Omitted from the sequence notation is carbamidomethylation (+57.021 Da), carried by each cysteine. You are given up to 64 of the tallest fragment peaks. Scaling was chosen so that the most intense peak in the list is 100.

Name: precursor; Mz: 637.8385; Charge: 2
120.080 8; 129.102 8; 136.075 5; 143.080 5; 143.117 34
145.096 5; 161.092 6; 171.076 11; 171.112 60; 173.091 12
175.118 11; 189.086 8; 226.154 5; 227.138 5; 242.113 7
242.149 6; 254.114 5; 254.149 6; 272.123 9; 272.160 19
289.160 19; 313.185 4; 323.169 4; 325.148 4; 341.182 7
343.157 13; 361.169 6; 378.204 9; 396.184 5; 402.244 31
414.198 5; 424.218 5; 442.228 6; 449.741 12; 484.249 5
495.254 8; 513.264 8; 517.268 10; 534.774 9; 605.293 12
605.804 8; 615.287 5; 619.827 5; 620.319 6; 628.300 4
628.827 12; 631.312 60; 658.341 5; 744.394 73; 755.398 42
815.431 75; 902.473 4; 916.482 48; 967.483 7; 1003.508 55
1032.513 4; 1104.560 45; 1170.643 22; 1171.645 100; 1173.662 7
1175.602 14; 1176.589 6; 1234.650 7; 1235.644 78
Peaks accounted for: 143.117: a2 | 145.096: int(AT-28) | 161.092: int(TS-28) | 171.076: int(TS-18) | 171.112: b2 | 173.091: int(AT) | 175.118: y1 | 189.086: int(TS) | 254.149: b3-18 | 272.160: b3 | 289.160: y3 | 341.182: b4-18 | 343.157: int(IND) | 361.169: int(ATST) | 402.244: y4 | 414.198: int(AIND) | 442.228: b5-18 | 449.741: y9-18^2 | 513.264: b6-18 | 517.268: y5 | 628.827: p-18^2 | 631.312: y6 | 744.394: y7 | 815.431: y8 | 916.482: y9 | 1003.508: y10 | 1104.560: y11 | 1175.602: y12
Peptide matches:
- VATSTAINDIGGR (confidence 99%)
Mods: none | Elemental formula: C52H91N17O20 | Mass error: -0.1 ppm | Intensity explained: 60% | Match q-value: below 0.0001 | Measured neutral mass: 1273.662 Da | Residues whose order the peaks leave open: none

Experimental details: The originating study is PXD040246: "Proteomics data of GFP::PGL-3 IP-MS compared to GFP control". Sample species: Caenorhabditis elegans. The sample: material: embryos; treatment: heat stress (26 °C); extract: GFP-Trap immunoprecipitation. The digest was prepared with trypsin. MS2 spectra: HCD, acquired on Orbitrap Exploris 480.